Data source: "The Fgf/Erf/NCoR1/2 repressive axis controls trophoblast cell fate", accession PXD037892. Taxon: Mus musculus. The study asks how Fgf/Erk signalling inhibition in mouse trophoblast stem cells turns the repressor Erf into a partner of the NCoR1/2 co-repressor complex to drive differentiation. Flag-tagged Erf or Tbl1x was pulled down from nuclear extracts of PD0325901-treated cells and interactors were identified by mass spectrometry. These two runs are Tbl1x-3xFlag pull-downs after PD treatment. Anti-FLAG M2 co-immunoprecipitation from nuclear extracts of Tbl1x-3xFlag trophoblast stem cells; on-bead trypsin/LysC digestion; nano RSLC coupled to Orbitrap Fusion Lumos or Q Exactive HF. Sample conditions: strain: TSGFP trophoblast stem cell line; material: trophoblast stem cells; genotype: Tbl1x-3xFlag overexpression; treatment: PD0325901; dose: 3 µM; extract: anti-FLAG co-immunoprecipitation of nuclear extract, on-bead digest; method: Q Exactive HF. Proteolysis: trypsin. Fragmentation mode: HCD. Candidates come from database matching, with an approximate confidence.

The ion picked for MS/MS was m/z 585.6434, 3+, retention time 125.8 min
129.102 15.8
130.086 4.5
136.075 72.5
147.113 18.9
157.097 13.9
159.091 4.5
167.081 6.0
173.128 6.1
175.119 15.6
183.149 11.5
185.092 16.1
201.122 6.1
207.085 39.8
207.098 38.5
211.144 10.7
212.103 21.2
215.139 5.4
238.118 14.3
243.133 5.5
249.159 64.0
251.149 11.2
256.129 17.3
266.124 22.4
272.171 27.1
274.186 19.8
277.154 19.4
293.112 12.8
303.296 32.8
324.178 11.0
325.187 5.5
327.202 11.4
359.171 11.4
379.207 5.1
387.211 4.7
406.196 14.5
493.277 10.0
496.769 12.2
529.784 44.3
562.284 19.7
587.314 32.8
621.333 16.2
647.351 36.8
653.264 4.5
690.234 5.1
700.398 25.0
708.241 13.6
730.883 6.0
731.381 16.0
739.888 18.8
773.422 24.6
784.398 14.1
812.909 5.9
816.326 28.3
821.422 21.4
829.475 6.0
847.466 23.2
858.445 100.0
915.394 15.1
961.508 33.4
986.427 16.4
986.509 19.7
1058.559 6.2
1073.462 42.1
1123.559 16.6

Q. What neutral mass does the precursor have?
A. Applying (m/z − 1.00728) × 3 yields 1753.908 Da.

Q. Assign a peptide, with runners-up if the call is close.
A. IYELLHQPNPFEVR (confident)

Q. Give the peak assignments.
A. 136.075 is Y immonium; 175.119 is y1; 249.159 is a2; 274.186 is y2; 277.154 is b2; 324.178 is y5++; 359.171 is NPF internal; 379.207 is LHQ internal; 406.196 is b3; 493.277 is ELLH internal; 562.284 is y9++; 647.351 is y5; 730.883 is y12-H2O++; 731.381 is y12-NH3++; 739.888 is y12++; 812.909 is y13-NH3++; 821.422 is y13++; 858.445 is y7; 986.509 is y8; 1123.559 is y9

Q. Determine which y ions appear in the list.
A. y1, y2, y5, y7, y8, y9, y12 and y13.

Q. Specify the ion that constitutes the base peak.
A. m/z 858.445 is identified as y7, representing the last 7 residues (PNPFEVR), charge 1+.

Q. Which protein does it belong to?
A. Inactive tyrosine-protein kinase PRAG1 (Prag1, Q571I4), residues 1228 to 1241.

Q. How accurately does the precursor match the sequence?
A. We calculate m/z 585.6457, so the error is -3.9 ppm.